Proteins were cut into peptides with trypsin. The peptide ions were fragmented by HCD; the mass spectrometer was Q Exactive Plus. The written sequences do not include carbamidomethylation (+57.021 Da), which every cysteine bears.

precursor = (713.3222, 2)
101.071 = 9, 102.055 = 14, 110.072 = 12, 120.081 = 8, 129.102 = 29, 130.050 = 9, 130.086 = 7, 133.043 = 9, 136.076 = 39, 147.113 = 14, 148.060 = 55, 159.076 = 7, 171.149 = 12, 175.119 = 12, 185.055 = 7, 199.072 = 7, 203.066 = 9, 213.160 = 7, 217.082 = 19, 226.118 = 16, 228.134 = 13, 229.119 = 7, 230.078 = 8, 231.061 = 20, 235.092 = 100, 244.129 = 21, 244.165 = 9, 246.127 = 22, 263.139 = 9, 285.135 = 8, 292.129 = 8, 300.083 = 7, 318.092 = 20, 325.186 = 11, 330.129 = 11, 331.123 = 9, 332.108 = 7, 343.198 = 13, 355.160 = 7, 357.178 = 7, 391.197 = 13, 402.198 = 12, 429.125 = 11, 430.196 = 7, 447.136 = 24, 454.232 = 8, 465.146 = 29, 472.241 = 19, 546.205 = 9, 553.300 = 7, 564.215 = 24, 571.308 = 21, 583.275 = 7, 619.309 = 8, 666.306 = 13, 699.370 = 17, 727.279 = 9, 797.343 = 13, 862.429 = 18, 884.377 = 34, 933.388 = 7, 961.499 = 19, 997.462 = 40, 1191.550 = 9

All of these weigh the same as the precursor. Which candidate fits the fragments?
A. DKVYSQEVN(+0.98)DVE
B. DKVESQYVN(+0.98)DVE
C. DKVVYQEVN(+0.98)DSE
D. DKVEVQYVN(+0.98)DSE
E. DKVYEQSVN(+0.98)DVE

D
b and y ions with a match: 3 for A, 4 for B, 9 for C, 13 for D and 3 for E.

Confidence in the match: 0.99
Fragment matches: 148.060: y1; 235.092: y2; 465.146: y4; 564.215: y5; 727.279: y6; 244.129: b2; 343.198: b3; 472.241: b4; 571.308: b5; 699.370: b6; 862.429: b7; 961.499: b8; 1191.550: b10; 130.050: y1-H2O; 217.082: y2-H2O; 332.108: y3-H2O; 447.136: y4-H2O; 546.205: y5-H2O; 226.118: b2-H2O; 325.186: b3-H2O; 454.232: b4-H2O; 553.300: b5-H2O; 185.055: internal DS-H2O; 203.066: internal DS; 228.134: internal VQ; 229.119: internal VE; 231.061: internal N(+0.98)D; 263.139: internal YV; 292.129: internal QY; 300.083: internal N(+0.98)DS-H2O; 318.092: internal N(+0.98)DS; 330.129: internal VN(+0.98)D; 357.178: internal EVQ; 391.197: internal VQY; 101.071: immonium Q; 102.055: immonium E; 136.076: immonium Y